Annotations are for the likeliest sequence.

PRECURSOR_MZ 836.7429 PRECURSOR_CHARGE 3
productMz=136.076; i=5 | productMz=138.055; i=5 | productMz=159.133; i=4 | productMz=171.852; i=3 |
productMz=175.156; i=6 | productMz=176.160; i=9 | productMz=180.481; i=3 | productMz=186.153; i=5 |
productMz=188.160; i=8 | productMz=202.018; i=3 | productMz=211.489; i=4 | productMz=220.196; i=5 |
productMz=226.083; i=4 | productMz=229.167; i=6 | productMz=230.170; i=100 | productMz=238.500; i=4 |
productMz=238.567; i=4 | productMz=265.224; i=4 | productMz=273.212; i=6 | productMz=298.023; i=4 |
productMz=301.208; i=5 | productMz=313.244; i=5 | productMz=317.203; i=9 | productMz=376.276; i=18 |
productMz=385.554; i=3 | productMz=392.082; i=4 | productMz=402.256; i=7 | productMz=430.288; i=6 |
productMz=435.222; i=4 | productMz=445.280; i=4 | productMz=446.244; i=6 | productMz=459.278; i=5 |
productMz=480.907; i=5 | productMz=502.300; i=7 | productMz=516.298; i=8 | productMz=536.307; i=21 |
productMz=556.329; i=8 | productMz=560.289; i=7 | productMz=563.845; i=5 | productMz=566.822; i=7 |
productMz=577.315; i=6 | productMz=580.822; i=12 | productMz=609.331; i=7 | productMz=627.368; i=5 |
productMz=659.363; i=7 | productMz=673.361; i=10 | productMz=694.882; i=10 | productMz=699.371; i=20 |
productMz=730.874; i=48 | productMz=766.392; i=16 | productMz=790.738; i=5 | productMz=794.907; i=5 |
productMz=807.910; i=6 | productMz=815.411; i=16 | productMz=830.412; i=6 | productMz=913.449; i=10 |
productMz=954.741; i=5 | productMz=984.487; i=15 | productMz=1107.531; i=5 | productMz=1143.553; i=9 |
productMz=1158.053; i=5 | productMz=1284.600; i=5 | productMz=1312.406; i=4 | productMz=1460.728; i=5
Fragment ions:
376.276 y1 +K[TMT6plex]
536.307 y2 +C[Carbamidomethyl]
699.371 y3 +Y
830.412 y4 +M
317.203 b1 +[TMT6plex]-S
446.244 b2 +E
560.289 b3 +N
459.278 b4++ +K[TMT6plex]
516.298 b5++ +N
580.822 b6++ +E
609.331 b7++ +G
673.361 b8++ +Q
1460.728 b9 +D
730.874 b9++
766.392 b10++ +A
913.449 y5-CH4SO
984.487 y6-CH4SO
1284.600 y9-CH4SO
815.411 p-CH4SO+++
136.076 imm. Y
230.170 whole tag
Top hit: [TMT6plex]-SENK[TMT6plex]NEGQDAM[Oxidation]MYC[Carbamidomethyl]K[TMT6plex]
Estimated confidence: high, 95%
Molecular formula: C95[13C]12H173N24[15N]3O35S3 | Calculated monoisotopic mass: 2507.2063 Da | Matched intensity: 61% | Bonds covered: 14 of 14 | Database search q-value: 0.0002 | Species: Rattus norvegicus | Precursor neutral mass: 2507.207 Da

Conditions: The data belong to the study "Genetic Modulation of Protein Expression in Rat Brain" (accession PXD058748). The sample comes from Rattus norvegicus. Recorded for this sample: material: whole brain. Proteins were digested with trypsin. Spectra were recorded on Orbitrap Fusion using HCD fragmentation.